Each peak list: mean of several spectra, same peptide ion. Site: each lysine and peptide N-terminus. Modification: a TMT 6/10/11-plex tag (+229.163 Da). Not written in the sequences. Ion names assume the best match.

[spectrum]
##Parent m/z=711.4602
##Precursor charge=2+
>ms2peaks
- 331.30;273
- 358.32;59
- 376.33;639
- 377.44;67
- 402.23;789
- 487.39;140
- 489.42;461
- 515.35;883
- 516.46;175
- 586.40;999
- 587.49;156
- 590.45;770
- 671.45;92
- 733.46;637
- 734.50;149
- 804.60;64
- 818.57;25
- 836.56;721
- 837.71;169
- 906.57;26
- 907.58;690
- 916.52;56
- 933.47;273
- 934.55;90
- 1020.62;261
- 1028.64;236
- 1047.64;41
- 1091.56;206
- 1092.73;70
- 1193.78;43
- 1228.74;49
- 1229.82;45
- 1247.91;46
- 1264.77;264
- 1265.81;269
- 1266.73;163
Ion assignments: 376.33 [y1 +K], 489.42 [y2 +L], 590.45 [y3 +T], 836.56 [y5 +FV], 907.58 [y6 +A], 1020.62 [y7 +L], 1091.56 [y8 +A], 331.30 [b1 +T], 402.23 [b2 +A], 515.35 [b3 +L], 586.40 [b4 +A], 733.46 [b5 +F], 933.47 [b7 +VT], 358.32 [y1-H2O], 671.45 [y4-H2O], 818.57 [y5-H2O], 916.52 [b7-NH3], 1028.64 [b8-H2O], 487.39 [a3], 804.60 [a6], 377.44 [y1 M+1], 516.46 [b3 M+1], 587.49 [b4 M+1], 734.50 [b5 M+1], 837.71 [y5 M+1], 934.55 [b7 M+1], 1092.73 [y8 M+1]
Plausible peptides:
#1 TALAFVTLK (0.99)
Formula: C62[13C]8H118N12[15N]2O16
Calculated mass: 1420.9059 Da
Intensity explained: 91%
Source protein: Fructokinase-2 (FRK2, Q6XZ78)
Order taken from the database: none

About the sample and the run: Biological source: Zea mays. How were the ions fragmented? By CID. The fragment scans are low resolution (about ±0.5 m/z).